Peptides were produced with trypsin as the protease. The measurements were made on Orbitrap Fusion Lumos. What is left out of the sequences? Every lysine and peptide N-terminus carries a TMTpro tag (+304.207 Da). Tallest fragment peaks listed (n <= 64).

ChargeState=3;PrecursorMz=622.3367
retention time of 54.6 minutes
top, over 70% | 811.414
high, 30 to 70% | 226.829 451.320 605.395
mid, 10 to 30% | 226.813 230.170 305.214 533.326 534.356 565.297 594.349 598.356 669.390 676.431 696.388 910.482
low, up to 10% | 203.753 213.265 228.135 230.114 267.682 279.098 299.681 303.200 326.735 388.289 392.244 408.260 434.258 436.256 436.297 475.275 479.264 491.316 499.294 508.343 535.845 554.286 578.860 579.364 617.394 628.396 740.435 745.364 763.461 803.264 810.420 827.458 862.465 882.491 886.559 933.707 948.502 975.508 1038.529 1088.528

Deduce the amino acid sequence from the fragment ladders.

From precursor m/z 622.3367 and charge 3+, the neutral mass comes to 1863.988 Da.

y ladder (C-terminus first), start = water + proton (19.018):
y1 451.320: +432.302 = K(+304.21)
y2 598.356: +147.036 = M(+15.99)
y3 669.390: +71.034 = A
y4 740.435: +71.045 = A
y5 827.458: +87.023 = S
Last y -> MH+ (whole peptide): 1037.54 = an open gap

b series read N-terminus first; origin at a proton (1.007):
b1 434.258: +433.251 = E with the terminal +304.21
b2 533.326: +99.068 = V
b3 696.388: +163.062 = Y
b4 811.414: +115.026 = D
b5 910.482: +99.068 = V

Given the precursor mass, the b ion at 910.482 and the y ion at 827.458 break bonds that are 128.06 apart: Q

Match = EVYDVQSAAM[Oxidation]K, mass (calc.) = 1863.990 Da.

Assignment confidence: 0.99
Peak annotations: [(228.135, "int VQ"), (230.114, "int SAA"), (267.682, "y_2-64^2+"), (279.098, "int YD"), (299.681, "y_2^2+"), (305.214, "cleaved tag"), (434.258, "b_1"), (451.320, "y_1"), (533.326, "b_2"), (534.356, "y_2-64"), (598.356, "y_2"), (605.395, "y_3-64"), (669.390, "y_3"), (676.431, "y_4-64"), (696.388, "b_3"), (740.435, "y_4"), (763.461, "y_5-64"), (811.414, "b_4"), (827.458, "y_5"), (882.491, "a_5"), (910.482, "b_5")]